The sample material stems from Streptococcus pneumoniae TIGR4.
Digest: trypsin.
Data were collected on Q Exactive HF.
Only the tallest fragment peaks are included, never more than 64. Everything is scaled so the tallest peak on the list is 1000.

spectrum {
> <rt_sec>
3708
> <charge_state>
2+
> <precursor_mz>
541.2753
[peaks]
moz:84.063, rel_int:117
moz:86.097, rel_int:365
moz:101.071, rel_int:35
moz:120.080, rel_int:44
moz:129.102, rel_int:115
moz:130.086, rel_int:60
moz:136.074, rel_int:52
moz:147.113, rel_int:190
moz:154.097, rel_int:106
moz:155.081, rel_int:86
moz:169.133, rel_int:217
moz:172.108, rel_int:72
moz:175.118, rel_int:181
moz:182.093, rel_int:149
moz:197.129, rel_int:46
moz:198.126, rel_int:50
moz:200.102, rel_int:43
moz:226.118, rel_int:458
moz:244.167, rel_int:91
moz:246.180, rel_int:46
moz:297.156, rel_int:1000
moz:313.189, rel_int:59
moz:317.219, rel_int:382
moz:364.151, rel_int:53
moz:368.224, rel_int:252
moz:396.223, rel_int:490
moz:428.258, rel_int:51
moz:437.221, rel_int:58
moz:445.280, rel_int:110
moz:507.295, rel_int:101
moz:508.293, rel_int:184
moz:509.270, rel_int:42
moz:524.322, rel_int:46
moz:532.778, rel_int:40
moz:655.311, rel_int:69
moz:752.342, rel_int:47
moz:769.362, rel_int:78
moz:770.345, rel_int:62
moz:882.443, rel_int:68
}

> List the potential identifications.
QAINFAFDR, 99%

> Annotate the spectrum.
86.097 -> imm(L/I), 101.071 -> a1, 120.080 -> imm(F), 172.108 -> a2, 175.118 -> y1, 182.093 -> b2-H2O, 200.102 -> b2, 313.189 -> b3, 437.221 -> y3, 655.311 -> y5, 752.342 -> y6-NH3, 769.362 -> y6, 882.443 -> y7

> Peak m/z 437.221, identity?
m/z 437.221 corresponds to y3, i.e. the last 3 residues (FDR), charge 1+.

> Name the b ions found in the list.
b2 and b3.

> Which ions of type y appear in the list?
y1, y3, y5, y6 and y7.

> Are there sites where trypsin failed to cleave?
Missed cleavages: none.